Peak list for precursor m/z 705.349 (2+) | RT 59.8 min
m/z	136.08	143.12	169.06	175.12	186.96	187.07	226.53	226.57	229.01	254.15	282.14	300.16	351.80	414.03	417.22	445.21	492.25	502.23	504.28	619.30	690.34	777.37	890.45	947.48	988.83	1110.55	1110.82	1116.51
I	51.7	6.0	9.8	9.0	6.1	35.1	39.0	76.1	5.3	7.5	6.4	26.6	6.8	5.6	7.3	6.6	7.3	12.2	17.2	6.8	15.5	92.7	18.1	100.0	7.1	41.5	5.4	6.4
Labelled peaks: 175.12 [y(1)], 504.28 [y(4)], 619.30 [y(5)], 690.34 [y(6)], 777.37 [y(7)], 890.45 [y(8)], 947.48 [y(9)], 1110.55 [y(10)], 187.07 [b(2)], 300.16 [b(3)], 169.06 [b(2)-H2O], 282.14 [b(3)-H2O], 445.21 [b(4)-H2O], 502.23 [b(5)-H2O], 1116.51 [b(11)-H2O], 136.08 [Imm-Y]
ID: EGLYGISADEVTR
How sure: very strong
PTMs: none
Elemental formula: C60H96N16O23
Theoretical neutral mass: 1408.6834 Da
Matched intensity: 72%
Protein's organism: Fervidobacterium gondwanense
Measured neutral mass: 1408.683 Da

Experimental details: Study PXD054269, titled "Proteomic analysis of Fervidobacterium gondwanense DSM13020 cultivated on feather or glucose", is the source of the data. Species of origin: Fervidobacterium gondwanense DSM 13020. Experimental condition: strain: DSM 13020; genome: CP126501. The protein sample was treated with trypsin for digestion. Data acquired on Orbitrap Exploris 480.